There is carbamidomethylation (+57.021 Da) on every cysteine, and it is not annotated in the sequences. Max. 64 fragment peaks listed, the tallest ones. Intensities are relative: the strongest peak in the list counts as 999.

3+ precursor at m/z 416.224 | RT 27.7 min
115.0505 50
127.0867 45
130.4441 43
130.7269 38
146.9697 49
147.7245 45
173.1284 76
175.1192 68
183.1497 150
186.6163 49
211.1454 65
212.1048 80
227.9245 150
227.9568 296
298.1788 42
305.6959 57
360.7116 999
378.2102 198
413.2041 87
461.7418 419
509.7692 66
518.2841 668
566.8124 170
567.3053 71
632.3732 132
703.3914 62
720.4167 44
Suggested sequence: GGPLSDP(ox)YRLR
Posterior probability: 70%
Other possibilities: anything else [30%]
Precursor neutral mass: 1245.650 Da
Peak assignments:
- 115.0505: b2
- 175.1192: y1
- 183.1497: internal PL-CO
- 211.1454: internal PL
- 212.1048: b3
- 298.1788: internal PLS
- 360.7116: y5^2
- 378.2102: y9^3
- 413.2041: internal PLSD
- 461.7418: y7^2
- 509.7692: y8-NH3^2
- 518.2841: y8^2
- 566.8124: y9^2
- 703.3914: y5-NH3
- 720.4167: y5

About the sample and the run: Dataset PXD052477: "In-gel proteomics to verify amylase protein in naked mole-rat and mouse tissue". Species in the dataset: Mus musculus and Heterocephalus glaber. Sample conditions: extract: in-gel tryptic digest. The proteins had been digested by trypsin. The measurements used Orbitrap Exploris 480 as the mass spectrometer and HCD for fragmentation.